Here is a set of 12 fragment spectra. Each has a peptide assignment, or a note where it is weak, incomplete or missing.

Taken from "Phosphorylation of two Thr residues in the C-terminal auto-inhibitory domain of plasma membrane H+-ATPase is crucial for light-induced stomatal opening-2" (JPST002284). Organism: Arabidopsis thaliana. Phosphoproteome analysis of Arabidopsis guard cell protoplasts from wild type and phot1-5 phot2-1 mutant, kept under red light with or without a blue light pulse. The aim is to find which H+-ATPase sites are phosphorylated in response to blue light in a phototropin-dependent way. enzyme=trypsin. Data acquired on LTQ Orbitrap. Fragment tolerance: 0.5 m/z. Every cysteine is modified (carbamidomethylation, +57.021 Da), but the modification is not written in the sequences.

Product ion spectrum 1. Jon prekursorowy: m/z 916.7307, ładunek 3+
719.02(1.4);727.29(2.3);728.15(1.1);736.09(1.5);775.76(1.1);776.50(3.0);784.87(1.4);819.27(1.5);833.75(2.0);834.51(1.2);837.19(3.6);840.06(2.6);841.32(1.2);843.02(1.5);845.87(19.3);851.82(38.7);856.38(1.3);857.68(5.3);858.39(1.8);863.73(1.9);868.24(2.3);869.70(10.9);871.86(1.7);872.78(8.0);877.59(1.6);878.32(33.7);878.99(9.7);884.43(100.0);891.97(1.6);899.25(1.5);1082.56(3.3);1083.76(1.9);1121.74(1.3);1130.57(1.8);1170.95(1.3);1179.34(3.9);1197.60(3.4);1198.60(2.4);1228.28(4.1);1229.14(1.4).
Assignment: LRGQQSIAIDDS[Phospho]NTS[Phospho]GHENRDFK (toss-up) / LRGQQSIAIDDS[Phospho]NT[Phospho]SGHENRDFK (long shot) / LRGQQSIAIDDSNT[Phospho]S[Phospho]GHENRDFK (long shot)
Same sequence; the site is what is uncertain.
Measured neutral mass: 2747.170 Da
Ion assignments (first sequence):
y12-H3PO4(2+): 727.29
y12(2+): 776.50
y13(2+): 833.75
y22(3+): 878.99
precursor-H3PO4(3+): 884.43
b10: 1082.56
b21-H3PO4(2+): 1179.34
b11: 1197.60
b11 iso1: 1198.60
b21(2+): 1228.28

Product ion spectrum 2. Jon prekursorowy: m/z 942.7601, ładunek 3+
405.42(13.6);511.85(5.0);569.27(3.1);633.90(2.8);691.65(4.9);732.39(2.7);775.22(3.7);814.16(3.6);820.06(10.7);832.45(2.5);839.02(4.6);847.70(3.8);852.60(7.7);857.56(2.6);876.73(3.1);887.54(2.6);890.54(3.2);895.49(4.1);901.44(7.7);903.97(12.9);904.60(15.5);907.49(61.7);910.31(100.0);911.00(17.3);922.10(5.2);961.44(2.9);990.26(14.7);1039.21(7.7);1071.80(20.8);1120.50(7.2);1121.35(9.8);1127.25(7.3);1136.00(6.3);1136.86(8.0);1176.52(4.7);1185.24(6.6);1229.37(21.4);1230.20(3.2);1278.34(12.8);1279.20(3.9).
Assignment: TGIWEYGDIQS[Phospho]DDEDNVPVRKPGR (near certain)
Modified residues: phosphorylation on S11; Calculated mass: 2825.2658 Da; Measured neutral mass: 2825.258 Da
Ion assignments:
y7(2+): 405.42
y9(2+): 511.85
y11(2+): 633.90
y12(2+): 691.65
y21-H3PO4(3+): 820.06
y14(2+): 832.45
y15-H3PO4(2+): 847.70
y15-H2O(2+): 887.54
y16-H3PO4(2+): 903.97
precursor-H3PO4(3+): 910.31
b16-H3PO4(2+): 911.00
y17-H3PO4(2+): 961.44
y18-H3PO4(2+): 990.26
y18(2+): 1039.21
y19-H3PO4(2+): 1071.80
y20-H3PO4(2+): 1136.00
b20-H3PO4(2+): 1136.86
y20(2+): 1185.24
y21-H3PO4(2+): 1229.37
y21(2+): 1278.34

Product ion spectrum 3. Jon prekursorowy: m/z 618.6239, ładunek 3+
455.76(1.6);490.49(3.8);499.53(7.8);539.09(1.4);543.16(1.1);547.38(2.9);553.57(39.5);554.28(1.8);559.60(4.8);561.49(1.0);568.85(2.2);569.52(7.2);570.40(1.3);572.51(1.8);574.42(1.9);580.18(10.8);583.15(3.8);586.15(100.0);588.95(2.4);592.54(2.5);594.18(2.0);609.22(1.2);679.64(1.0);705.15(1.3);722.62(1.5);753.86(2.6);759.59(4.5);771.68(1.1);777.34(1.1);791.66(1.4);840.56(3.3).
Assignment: RRPS[Phospho]LS[Phospho]PPPPYRDR (likely) / RRPSLS[Phospho]PPPPY[Phospho]RDR (long shot) / RRPS[Phospho]LSPPPPY[Phospho]RDR (long shot)
Same sequence; the site is what is uncertain.
Measured neutral mass: 1852.850 Da
Ion assignments (first sequence):
y8(2+): 499.53
precursor-H3PO4(3+): 586.15

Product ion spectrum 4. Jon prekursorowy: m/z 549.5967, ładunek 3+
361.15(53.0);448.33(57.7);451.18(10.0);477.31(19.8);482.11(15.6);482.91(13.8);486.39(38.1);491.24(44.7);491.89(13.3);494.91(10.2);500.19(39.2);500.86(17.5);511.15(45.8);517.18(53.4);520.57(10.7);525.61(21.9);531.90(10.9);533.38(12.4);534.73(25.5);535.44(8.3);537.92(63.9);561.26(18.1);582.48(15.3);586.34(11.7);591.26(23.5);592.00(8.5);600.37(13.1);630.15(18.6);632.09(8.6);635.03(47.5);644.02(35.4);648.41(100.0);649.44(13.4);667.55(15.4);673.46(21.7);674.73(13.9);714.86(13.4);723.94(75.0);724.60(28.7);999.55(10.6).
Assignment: SLTSSRS[Phospho]SISLSGER (toss-up) / SLTSSRSS[Phospho]ISLSGER (long shot) / SLTSS[Phospho]RSSISLSGER (long shot) / SLTS[Phospho]SRSSISLSGER (long shot)
Same sequence; the site is what is uncertain.
Measured neutral mass: 1645.768 Da
Ion assignments (first sequence):
y3: 361.15
y4: 448.33
b9-H3PO4(2+): 451.18
b9-H2O(2+): 491.24
b10-H3PO4(2+): 494.91
b9(2+): 500.19
precursor-H3PO4(3+): 517.18
b10-H2O(2+): 534.73
y5: 561.26
y10(2+): 586.34
b11-H2O(2+): 591.26
b11(2+): 600.37
y11(2+): 630.15
b12-H2O(2+): 635.03
b12(2+): 644.02
y6: 648.41
y6 iso1: 649.44
y12(2+): 673.46
y13(2+): 723.94
b9: 999.55

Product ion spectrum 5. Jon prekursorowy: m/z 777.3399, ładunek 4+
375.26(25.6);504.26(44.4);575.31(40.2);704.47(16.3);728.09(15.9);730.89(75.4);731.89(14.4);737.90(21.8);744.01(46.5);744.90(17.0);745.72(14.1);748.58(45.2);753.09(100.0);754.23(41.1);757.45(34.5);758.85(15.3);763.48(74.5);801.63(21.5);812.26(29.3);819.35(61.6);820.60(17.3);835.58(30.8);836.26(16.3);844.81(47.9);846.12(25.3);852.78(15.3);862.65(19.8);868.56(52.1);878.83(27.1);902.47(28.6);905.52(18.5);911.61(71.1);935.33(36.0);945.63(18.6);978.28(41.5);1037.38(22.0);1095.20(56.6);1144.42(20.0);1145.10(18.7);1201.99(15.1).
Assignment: KSEIIGNQDKDFDSIS[Phospho]SEDVDEAEAER (long shot) / KSEIIGNQDKDFDSISS[Phospho]EDVDEAEAER (long shot) / KSEIIGNQDKDFDS[Phospho]ISSEDVDEAEAER (long shot) / KS[Phospho]EIIGNQDKDFDSISSEDVDEAEAER (long shot)
Same sequence; the site is what is uncertain.
Measured neutral mass: 3105.330 Da
Ion assignments (first sequence):
y3: 375.26
y4: 504.26
y5: 575.31
y6: 704.47
precursor-H3PO4(4+): 753.09
b20(3+): 763.48
b22-H3PO4(3+): 812.26
y7: 819.35
b22(3+): 844.81
b15(2+): 846.12
b23(3+): 868.56
b24(3+): 911.61
b25(3+): 935.33
b26-H3PO4(3+): 945.63
b26(3+): 978.28
b18(2+): 1037.38
b19(2+): 1095.20
b20(2+) or y10-H2O: 1144.42
b21(2+): 1201.99

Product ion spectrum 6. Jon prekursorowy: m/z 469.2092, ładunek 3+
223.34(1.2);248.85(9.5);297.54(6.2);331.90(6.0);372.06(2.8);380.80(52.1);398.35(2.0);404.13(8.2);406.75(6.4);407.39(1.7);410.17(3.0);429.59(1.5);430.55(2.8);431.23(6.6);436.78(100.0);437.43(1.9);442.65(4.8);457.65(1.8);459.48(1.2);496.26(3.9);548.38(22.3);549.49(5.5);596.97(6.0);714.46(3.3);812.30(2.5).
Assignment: RNRS[Phospho]PS[Phospho]PLYR (toss-up)
Measured neutral mass: 1404.606 Da
Ion assignments:
b4-H3PO4(2+): 248.85
b6-H3PO4(2+): 380.80
y6(2+): 406.75
b3-NH3: 410.17
precursor-H3PO4(3+): 436.78
b4-H3PO4: 496.26
y4: 548.38
y4 iso1: 549.49
y6-H3PO4: 714.46
y6: 812.30

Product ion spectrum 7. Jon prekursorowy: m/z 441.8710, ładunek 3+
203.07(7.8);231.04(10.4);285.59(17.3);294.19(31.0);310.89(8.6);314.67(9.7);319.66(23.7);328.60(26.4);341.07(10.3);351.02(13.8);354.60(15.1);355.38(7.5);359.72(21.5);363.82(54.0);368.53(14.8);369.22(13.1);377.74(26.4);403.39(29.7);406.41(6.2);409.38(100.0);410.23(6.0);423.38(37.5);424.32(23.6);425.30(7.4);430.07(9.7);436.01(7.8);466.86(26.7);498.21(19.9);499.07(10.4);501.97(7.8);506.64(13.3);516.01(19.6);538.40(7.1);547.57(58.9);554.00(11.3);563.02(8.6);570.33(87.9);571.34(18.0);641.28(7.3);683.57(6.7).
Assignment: TES[Phospho]RSLFEFK (likely) / TESRS[Phospho]LFEFK (long shot)
Same sequence; the site is what is uncertain.
Measured neutral mass: 1322.591 Da
Ion assignments (first sequence):
a2: 203.07
b2: 231.04
y2: 294.19
b6-H3PO4(2+): 328.60
b6(2+): 377.74
precursor-H3PO4(3+): 409.38
y3: 423.38
precursor-H2O(3+): 436.01
b8-H3PO4(2+): 466.86
b8(2+): 516.01
y8-H2O(2+): 538.40
y8(2+): 547.57
b4: 554.00
y9-H3PO4(2+): 563.02
y4: 570.33
y4 iso1: 571.34
b5: 641.28
y5: 683.57

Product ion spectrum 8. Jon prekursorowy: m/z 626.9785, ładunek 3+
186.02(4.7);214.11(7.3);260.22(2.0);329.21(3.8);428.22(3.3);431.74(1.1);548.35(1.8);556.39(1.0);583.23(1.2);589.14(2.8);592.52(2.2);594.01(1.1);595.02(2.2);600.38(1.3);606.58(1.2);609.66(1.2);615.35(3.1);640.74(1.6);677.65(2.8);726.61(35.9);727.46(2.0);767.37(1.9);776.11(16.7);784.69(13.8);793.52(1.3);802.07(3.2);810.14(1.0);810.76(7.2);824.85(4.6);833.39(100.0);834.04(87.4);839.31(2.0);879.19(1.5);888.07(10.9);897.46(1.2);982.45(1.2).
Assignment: NVDVGDALISQS[Phospho]PKDLK (likely) / NVDVGDALIS[Phospho]QSPKDLK (long shot)
Same sequence; the site is what is uncertain.
Measured neutral mass: 1877.914 Da
Ion assignments (first sequence):
a2: 186.02
b2: 214.11
y2: 260.22
b3: 329.21
b4: 428.22
y16(3+): 589.14
y13-H3PO4(2+): 677.65
y13(2+): 726.61
y14(2+): 776.11
y15-H3PO4(2+): 784.69
y15(2+): 833.39
b9: 897.46
y8: 982.45

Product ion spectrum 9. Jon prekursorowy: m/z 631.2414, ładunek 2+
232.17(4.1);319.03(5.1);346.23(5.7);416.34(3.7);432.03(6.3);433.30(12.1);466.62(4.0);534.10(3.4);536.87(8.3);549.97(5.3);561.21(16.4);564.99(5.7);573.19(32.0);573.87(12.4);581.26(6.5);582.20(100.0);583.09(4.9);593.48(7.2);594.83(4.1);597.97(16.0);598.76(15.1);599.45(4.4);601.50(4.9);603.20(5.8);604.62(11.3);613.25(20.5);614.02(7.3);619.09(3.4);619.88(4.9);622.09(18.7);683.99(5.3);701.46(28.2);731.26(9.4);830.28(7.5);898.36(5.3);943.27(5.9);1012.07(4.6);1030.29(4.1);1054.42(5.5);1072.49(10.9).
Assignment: [Acetyl]-M[Oxidation]ELES[Phospho]TSNGR (toss-up) / [Acetyl]-M[Oxidation]ELEST[Phospho]SNGR (long shot) / [Acetyl]-M[Oxidation]ELESTS[Phospho]NGR (long shot)
Same sequence; the site is what is uncertain.
Measured neutral mass: 1260.468 Da
Ion assignments (first sequence):
y2: 232.17
b2: 319.03
y3: 346.23
b3: 432.03
y4: 433.30
y9(2+): 536.87
b4: 561.21
precursor-H3PO4(2+): 582.20
y6-H3PO4: 603.20
precursor-H2O(2+): 622.09
y6: 701.46
b6-H3PO4: 731.26
y7: 830.28
b7-H2O: 898.36
y8: 943.27
b8: 1030.29
y9-H2O: 1054.42
y9: 1072.49

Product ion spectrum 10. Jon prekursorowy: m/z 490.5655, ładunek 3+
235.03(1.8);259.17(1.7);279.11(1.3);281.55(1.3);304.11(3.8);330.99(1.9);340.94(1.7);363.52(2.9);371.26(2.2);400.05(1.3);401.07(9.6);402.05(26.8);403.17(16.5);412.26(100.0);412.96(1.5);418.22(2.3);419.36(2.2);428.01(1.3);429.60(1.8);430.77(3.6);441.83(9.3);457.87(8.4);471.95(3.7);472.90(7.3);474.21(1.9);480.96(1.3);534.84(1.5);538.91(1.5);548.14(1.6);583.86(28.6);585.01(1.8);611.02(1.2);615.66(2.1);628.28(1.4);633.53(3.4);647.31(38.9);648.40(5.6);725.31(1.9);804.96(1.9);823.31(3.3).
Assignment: GFVPFVPGS[Phospho]PTER (very likely)
Modified residues: phosphorylation on S9; Calculated mass: 1468.6752 Da; Measured neutral mass: 1468.675 Da
Ion assignments:
b4 or b8(2+): 401.07
y7(2+): 412.26
precursor-H3PO4(3+): 457.87
y10(2+) or b11(2+): 583.86
y6-H3PO4: 628.28
y11(2+): 633.53
b6: 647.31
y7-H3PO4: 725.31
y7: 823.31

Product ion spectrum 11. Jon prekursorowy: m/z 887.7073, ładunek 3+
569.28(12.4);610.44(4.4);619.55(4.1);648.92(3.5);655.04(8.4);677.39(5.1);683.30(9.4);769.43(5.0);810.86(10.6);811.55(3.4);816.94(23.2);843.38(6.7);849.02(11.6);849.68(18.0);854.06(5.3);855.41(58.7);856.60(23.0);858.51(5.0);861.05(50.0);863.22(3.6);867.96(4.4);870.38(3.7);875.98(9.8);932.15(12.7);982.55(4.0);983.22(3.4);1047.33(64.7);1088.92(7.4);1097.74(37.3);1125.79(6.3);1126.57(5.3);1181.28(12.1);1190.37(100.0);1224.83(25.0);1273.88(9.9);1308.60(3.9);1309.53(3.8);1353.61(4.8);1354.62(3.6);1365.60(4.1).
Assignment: RFACDCNVTLAGPEDRTETGQS[Phospho]P (near certain)
Modified residues: phosphorylation on S22; Calculated mass: 2660.0996 Da; Measured neutral mass: 2660.100 Da
Ion assignments:
y5: 569.28
b10(2+): 619.55
y11(2+): 648.92
b11(2+): 655.04
y12(2+): 677.39
b12(2+): 683.30
y14(2+): 769.43
y15-H2O(2+): 810.86
b22-H3PO4(3+): 816.94
b22(3+): 849.68
b15(2+): 854.06
precursor-H3PO4(3+): 855.41
b16(2+): 932.15
b17(2+): 982.55
b18(2+): 1047.33
b19(2+): 1097.74
b21-H2O(2+) or y10-H2O: 1181.28
b21(2+): 1190.37
b22-H3PO4(2+): 1224.83
b22(2+): 1273.88
b11: 1308.60
b11 iso1: 1309.53
y12: 1353.61
y12 iso1: 1354.62
b12: 1365.60

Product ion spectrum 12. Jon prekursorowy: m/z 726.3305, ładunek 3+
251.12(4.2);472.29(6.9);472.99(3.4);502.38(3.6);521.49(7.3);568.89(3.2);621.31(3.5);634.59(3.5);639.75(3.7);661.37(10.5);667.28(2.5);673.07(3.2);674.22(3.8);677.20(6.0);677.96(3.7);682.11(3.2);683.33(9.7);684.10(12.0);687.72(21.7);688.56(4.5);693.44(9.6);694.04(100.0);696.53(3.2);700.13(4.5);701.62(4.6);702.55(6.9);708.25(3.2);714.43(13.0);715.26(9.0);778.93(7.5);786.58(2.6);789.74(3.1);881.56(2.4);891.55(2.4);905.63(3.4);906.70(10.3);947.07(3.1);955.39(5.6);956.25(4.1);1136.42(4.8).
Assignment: HLQEIPRS[Phospho]PS[Phospho]ASPDNGIAK (toss-up) / HLQEIPRS[Phospho]PSAS[Phospho]PDNGIAK (toss-up)
Same sequence; the site is what is uncertain.
Measured neutral mass: 2175.970 Da
Ion assignments (first sequence):
b2: 251.12
b8-H3PO4(2+): 472.29
y5: 502.38
y11(2+): 568.89
b5: 621.31
b11-H3PO4(2+): 639.75
b12-H3PO4(2+): 683.33
precursor-H3PO4(3+): 694.04
y7: 714.43
y14(2+): 778.93
y15-H3PO4(2+): 786.58
b14-H3PO4(2+): 789.74
y11: 1136.42